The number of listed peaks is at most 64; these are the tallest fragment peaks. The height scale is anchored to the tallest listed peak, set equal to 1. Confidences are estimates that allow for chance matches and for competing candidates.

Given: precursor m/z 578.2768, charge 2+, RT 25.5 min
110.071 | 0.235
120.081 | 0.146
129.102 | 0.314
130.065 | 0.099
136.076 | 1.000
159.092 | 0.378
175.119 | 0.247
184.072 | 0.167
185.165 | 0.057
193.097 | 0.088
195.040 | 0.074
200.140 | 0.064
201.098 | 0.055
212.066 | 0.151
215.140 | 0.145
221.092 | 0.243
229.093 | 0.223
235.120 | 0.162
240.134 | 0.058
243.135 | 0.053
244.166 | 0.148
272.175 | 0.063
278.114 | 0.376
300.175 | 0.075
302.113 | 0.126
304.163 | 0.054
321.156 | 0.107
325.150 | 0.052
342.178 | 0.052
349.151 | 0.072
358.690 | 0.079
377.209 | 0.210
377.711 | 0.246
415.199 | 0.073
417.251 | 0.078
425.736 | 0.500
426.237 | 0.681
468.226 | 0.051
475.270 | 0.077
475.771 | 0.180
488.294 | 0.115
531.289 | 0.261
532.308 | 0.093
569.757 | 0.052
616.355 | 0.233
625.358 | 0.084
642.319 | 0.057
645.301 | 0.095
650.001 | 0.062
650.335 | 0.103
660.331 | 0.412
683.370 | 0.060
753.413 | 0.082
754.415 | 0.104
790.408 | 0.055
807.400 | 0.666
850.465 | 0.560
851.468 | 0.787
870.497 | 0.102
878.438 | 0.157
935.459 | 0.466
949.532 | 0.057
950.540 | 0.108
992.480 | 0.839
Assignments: 136.08 imm Y, 992.48 y9, 807.40 y6, 935.46 y8, 660.33 y5, 278.11 b3, 531.29 y4, 175.12 y1, 221.09 b2, 878.44 y7, 120.08 imm F, 215.14 LE-CO internal, 321.16 a4, 193.10 a2, 349.15 b4, 642.32 y5-H2O, 304.16 y2, 243.14 LE internal, 569.76 precursor-NH3++
First choice: YGGAFENLER
Estimated probability: 0.99
Modifications: none
Monoisotopic mass: 1154.5356 Da
Error: +2.9 ppm
Bond coverage: 8 of 9
Protein: Heavy metal efflux pump, CzcA family (Celly_3218, F0REM0)
Species: Cellulophaga lytica
Residues whose order the peaks leave open: N7-L8
Likely co-fragmented peptide: NNLEEKDVDWLVPHQANKR, 4+, precursor 577.05. Ions: 229.09 b2, 342.18 b3, 488.29 y4, 616.36 y5, 753.41 y6, 850.47 y7, 949.53 y8

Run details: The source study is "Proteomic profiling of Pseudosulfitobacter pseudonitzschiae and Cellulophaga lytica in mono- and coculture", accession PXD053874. The study covers Cellulophaga lytica and Pseudosulfitobacter pseudonitzschiae. Experimental condition: material: cells from agar colonies; medium: RMAR agar (1.2% agar). Digestion enzyme: trypsin. Fragmentation by HCD; spectra measured on Orbitrap Exploris 480.